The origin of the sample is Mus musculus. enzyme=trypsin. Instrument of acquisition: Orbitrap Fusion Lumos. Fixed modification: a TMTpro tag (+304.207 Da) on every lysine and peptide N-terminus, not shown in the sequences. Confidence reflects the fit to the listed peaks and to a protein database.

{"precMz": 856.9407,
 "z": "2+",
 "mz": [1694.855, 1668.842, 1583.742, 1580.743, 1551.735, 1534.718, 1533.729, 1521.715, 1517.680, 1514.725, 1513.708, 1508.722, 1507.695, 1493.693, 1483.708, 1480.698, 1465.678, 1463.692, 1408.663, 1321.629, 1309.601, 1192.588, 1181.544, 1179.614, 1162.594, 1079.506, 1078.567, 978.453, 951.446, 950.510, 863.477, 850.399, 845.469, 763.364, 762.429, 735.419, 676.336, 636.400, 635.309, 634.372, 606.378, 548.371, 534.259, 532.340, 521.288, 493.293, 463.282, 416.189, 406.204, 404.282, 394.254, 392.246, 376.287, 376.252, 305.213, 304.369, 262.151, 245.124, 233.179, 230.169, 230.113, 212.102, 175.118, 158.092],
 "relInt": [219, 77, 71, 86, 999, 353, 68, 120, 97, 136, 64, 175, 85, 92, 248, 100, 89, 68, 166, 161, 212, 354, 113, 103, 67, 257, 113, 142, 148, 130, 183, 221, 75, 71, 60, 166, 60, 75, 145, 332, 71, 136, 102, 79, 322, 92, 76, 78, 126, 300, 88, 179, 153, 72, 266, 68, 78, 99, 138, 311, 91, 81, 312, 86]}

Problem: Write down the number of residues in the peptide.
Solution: It contains 13 residues.

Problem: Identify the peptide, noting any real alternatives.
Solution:
1. SELTQSQTQGSSR - 0.99

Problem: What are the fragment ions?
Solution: 1192.588 is y11, 634.372 is b3, 521.288 is b2, 175.118 is y1, 305.213 is tag ion, 1079.506 is y10, 850.399 is y8, 863.477 is b5, 392.246 is b1, 735.419 is b4, 1321.629 is y12, 635.309 is y6, 978.453 is y9, 950.510 is b6, 406.204 is y4, 1078.567 is b7, 1179.614 is b8, 534.259 is y5, 245.124 is y2-17, 493.293 is a2, 230.113 is int. TQ, 158.092 is y1-17, 212.102 is int. TQ-18, 262.151 is y2, 845.469 is b5-18, 606.378 is a3, 763.364 is y7, 1162.594 is b8-17

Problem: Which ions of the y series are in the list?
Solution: y1, y2, y4, y5, y6, y7, y8, y9, y10, y11 and y12.

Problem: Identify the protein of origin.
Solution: Thyroid hormone receptor interactor 11 (Trip11, B2RY51), residues 625 to 637.

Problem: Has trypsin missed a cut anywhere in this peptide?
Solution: Count: 0.